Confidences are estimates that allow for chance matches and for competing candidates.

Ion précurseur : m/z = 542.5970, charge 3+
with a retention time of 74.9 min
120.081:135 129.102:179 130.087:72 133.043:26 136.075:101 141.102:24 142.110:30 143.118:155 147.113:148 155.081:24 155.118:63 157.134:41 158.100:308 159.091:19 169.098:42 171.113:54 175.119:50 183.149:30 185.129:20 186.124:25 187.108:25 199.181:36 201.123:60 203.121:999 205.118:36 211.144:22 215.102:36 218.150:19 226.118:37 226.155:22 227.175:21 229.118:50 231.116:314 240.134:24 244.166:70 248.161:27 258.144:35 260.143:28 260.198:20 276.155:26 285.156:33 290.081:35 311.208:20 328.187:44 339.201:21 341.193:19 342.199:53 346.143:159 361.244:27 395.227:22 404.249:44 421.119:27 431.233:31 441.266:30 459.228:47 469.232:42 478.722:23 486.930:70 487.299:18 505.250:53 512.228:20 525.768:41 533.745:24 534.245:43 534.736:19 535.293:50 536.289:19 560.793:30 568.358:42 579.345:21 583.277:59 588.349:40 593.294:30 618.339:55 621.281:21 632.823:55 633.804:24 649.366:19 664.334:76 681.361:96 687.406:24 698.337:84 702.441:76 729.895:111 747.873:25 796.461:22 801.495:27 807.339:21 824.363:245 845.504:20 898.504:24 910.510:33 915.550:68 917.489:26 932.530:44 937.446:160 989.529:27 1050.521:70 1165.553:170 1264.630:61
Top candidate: MVMVDLLC(cam)EMKEK (very strong)
Monoisotopic mass: 1624.7697 Da
Error: -0.3 ppm
Share of listed intensity explained: 57%
Cleavages seen: 12 of 12
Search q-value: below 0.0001
Order taken from the database: none
Annotated peaks:
m/z 129.102: y_1-H2O
m/z 130.087: y_1-NH3
m/z 133.043: imm. C(cam)
m/z 147.113: y_1
m/z 187.108: int. VD-CO
m/z 199.181: int. LL-CO
m/z 201.123: int. DL-CO
m/z 203.121: a_2
m/z 215.102: int. VD
m/z 227.175: int. LL
m/z 229.118: int. DL
m/z 231.116: b_2
m/z 258.144: y_2-H2O
m/z 260.143: int. MK
m/z 276.155: y_2
m/z 290.081: int. C(cam)E
m/z 328.187: int. VDL
m/z 342.199: int. DLL
m/z 346.143: int. MVD
m/z 404.249: y_3
m/z 421.119: int. C(cam)EM
m/z 459.228: int. MVDL
m/z 469.232: y_7++
m/z 525.768: y_8++
m/z 535.293: y_4
m/z 583.277: y_9++
m/z 632.823: y_10++
m/z 664.334: y_5
m/z 698.337: y_11++
m/z 747.873: y_12++
m/z 807.339: y_6-NH3
m/z 824.363: y_6
m/z 937.446: y_7
m/z 1050.521: y_8
m/z 1165.553: y_9
m/z 1264.630: y_10

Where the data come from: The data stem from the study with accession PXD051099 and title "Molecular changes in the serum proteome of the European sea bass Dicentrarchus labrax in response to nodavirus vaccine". Organism(s): Dicentrarchus labrax. Sample details: material: blood serum. Proteolysis was carried out with trypsin. The mass spectrometer used for acquisition was Orbitrap Exploris 480.